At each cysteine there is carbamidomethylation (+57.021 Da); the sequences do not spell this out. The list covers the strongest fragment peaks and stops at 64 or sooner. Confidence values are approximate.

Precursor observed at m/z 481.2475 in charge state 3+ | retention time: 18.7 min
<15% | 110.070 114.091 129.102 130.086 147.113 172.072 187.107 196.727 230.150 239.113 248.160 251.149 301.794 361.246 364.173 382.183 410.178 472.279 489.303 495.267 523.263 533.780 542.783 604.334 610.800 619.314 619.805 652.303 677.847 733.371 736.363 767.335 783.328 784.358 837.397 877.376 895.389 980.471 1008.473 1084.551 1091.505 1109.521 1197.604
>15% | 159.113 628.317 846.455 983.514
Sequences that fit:
  SVGNTHLEDQITK (near certain, 99%)
PTMs: none
Chemical formula: C60H100N18O23
Precursor error: -0.1 ppm
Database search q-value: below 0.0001
From protein: Protein transport protein SEC31 (SMACR_06728, A0A8S8ZL78)
Organism: Sordaria macrospora
Peptide ends: one end was not made by the enzyme
Ion assignments: 110.070 imm. H, 129.102 y1-H2O, 130.086 y1-NH3, 147.113 y1, 159.113 a2, 172.072 internal GN, 187.107 b2, 230.150 y2-H2O, 239.113 internal TH, 248.160 y2, 251.149 internal HL, 361.246 y3, 410.178 internal GNTH, 472.279 y4-NH3, 489.303 y4, 533.780 y9-H2O²⁺, 542.783 y9²⁺, 604.334 y5, 619.314 y11-H2O²⁺, 619.805 y11-NH3²⁺, 628.317 y11²⁺, 677.847 y12²⁺, 733.371 y6, 846.455 y7, 983.514 y8

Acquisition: Organism(s): Sordaria macrospora. Conditions of this sample: strain: R19027 (wild type); genotype: wild type; genome: PRJNA391581; material: mycelium; time: 7 days; medium: BMM liquid medium; method: trypsin digestion, pH 8. Protease: trypsin.